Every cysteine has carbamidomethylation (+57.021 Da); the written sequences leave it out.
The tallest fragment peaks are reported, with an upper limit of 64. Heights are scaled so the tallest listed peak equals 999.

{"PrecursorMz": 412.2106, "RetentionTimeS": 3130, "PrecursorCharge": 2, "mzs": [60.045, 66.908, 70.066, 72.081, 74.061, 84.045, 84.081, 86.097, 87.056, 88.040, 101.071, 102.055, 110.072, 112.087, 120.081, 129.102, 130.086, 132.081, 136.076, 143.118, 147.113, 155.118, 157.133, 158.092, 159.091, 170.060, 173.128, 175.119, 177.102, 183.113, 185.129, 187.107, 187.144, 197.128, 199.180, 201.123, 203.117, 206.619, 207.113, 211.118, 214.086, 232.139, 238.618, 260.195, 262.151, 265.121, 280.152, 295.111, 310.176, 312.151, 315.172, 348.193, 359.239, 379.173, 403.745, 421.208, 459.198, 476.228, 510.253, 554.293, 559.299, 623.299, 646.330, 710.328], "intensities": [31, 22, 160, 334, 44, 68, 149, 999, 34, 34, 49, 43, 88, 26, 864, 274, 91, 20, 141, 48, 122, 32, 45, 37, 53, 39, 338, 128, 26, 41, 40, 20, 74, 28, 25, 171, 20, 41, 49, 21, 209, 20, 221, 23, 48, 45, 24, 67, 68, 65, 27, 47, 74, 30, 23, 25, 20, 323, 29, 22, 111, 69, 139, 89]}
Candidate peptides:
* LSFPM(ox)GR (confidence 99%)
Modifications: oxidation on M5 | Chemical formula: C36H58N10O10S | Precursor error: +1.0 ppm | Matched intensity: 60% | Backbone bonds with an ion: 6 of 6 | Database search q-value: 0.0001 | Residues whose order the peaks leave open: none
Peak identities: 60.045 is Imm-S, 70.066 is Imm-P, 86.097 is Imm-L/I, 112.087 is Imm-R-NH3, 120.081 is Imm-F, 158.092 is y1-NH3, 173.128 is a2, 175.119 is y1, 183.113 is b2-H2O, 201.123 is b2, 206.619 is y4-CH4SO++, 232.139 is y2, 238.618 is y4++, 280.152 is y5-CH4SO++, 312.151 is y5++, 348.193 is b3, 379.173 is y3, 459.198 is y4-NH3, 476.228 is y4, 559.299 is y5-CH4SO, 623.299 is y5, 646.330 is y6-CH4SO, 710.328 is y6

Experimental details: The analysed material came from Mus musculus. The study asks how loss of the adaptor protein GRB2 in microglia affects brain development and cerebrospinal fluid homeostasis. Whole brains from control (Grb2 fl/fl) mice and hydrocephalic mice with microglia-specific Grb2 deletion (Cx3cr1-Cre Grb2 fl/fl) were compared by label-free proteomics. Experimental condition: material: whole brain; genotype: wild type (Grb2 fl/fl control). Protease: trypsin. MS instrument: Q Exactive Plus | fragmentation: HCD.